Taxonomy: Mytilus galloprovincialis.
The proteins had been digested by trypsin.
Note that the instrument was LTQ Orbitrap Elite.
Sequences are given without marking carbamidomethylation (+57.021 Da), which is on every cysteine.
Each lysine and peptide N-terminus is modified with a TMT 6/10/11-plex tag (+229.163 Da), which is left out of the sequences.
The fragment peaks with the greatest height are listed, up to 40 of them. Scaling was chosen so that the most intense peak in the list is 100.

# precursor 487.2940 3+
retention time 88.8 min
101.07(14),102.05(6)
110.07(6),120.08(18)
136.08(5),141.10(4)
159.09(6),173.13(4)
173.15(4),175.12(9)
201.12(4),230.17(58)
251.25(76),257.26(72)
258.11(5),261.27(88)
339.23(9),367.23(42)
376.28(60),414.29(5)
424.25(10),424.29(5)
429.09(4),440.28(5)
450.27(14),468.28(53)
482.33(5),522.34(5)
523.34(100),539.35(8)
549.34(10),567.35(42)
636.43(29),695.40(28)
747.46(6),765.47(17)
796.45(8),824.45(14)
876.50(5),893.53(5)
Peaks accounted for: {"y_1 +K": 376.28, "y_2 +F": 523.34, "y_3 +I": 636.43, "y_4 +E": 765.47, "y_5 +Q": 893.53, "b_1 +H": 367.23, "b_2 +T": 468.28, "b_3 +V": 567.35, "b_4 +Q": 695.40, "b_5 +E": 824.45, "y_4-H2O": 747.46, "y_5-NH3": 876.50, "b_2-H2O": 450.27, "b_3-H2O": 549.34, "a_1": 339.23, "a_2": 440.28, "a_3": 539.35, "a_5": 796.45, "internal TV-CO": 173.13, "internal TV": 201.12, "internal QE": 258.11, "Imm-Q": 101.07, "Imm-E": 102.05, "Imm-H": 110.07, "Imm-F": 120.08, "cleaved tag": 230.17}
Candidate: HTVQEIFK (99%)
Modified residues: only the fixed ones | Molecular formula: C62[13C]8H112N14[15N]2O17 | Calculated mass: 1458.8600 Da | Precursor error: +0.1 ppm | Matched intensity: 66% | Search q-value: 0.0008 | Neutral mass: 1458.860 Da